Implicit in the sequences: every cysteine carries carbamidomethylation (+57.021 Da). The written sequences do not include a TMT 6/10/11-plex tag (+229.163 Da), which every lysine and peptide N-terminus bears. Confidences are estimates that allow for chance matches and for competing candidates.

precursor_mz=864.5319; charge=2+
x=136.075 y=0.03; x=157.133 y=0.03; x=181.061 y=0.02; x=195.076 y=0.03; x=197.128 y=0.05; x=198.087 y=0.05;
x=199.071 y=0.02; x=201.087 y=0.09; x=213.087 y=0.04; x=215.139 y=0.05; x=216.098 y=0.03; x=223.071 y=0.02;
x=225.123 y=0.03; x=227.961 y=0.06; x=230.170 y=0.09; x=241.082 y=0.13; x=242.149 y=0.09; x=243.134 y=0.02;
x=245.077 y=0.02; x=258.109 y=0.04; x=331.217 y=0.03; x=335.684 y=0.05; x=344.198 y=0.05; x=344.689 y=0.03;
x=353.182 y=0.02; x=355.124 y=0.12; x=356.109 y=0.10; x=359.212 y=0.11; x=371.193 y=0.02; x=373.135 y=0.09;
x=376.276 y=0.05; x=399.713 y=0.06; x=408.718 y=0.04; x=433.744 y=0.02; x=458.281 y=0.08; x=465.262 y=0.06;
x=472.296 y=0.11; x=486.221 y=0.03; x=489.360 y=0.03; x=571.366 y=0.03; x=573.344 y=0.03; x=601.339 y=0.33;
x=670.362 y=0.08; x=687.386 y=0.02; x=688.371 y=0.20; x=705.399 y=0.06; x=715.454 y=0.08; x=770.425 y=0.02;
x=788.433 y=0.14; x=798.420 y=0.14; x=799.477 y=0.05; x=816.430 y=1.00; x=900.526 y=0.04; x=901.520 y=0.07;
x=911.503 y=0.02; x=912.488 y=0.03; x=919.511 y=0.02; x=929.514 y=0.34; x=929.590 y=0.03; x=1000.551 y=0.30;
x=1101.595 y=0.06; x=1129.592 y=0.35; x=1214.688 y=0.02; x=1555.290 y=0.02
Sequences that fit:
#1 LDILDTLPEIK [strong, 90%]
Mods: only the fixed ones | Calculated mass: 1727.0486 Da | Error: +0.4 ppm | Intensity explained: 8% | Neutral mass: 1727.049 Da
Ions assigned:
y(1) 376.276
y(2) 489.360
y(4) 715.454
y(6) 929.590
b(2) 458.281
b(3) 571.366
b(5) 799.477
b(6) 900.526
whole tag 230.170

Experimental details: The sample was obtained from Drosophila melanogaster. Conditions of this sample: material: embryos; time: 18-24 h after egg laying; extract: anti-HA immunoprecipitation; mixed conditions: BRWD3-HA IP and Oregon-R control IP, 3 replicates each. The enzyme used for digestion was trypsin. The peptide ions were fragmented by HCD; the mass spectrometer was Orbitrap Fusion.